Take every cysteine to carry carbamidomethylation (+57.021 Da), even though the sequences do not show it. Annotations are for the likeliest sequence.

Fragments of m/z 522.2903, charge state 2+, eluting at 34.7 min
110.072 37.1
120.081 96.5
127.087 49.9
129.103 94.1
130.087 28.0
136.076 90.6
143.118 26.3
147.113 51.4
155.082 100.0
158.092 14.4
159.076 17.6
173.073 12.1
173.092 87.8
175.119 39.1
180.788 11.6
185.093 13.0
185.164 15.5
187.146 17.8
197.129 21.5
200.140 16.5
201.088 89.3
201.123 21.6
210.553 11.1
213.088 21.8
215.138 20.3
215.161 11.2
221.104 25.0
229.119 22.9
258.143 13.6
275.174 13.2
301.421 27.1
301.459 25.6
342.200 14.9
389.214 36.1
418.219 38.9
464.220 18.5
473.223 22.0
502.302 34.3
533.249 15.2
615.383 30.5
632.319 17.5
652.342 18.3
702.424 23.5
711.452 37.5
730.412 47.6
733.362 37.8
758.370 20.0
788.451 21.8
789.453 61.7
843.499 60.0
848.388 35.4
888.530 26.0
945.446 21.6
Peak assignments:
ion	m/z
y1-H2O	129.103
b2	201.088
a2	173.092
y7	843.499
y1	147.113
y6	730.412
y3	389.214
y4	502.302
y5	615.383
y1-NH3	130.087
y2-NH3	258.143
y2	275.174
Peptide call: AELDLINQK - high
Modifications: none | Chemical formula: C45H78N12O16 | Calculated mass: 1042.5659 Da | Matched intensity: 33% | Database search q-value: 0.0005 | Protein match: Desmoplakin-A (dspa, A0A8M2BID5) | Location: 782-790 | Protein's organism: Danio rerio

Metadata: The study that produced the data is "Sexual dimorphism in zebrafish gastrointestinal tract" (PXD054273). The biological material was derived from Danio rerio. The sample: material: gastrointestinal tract. The protease used was trypsin. The peptide ions were fragmented by HCD; the mass spectrometer was Q Exactive HF.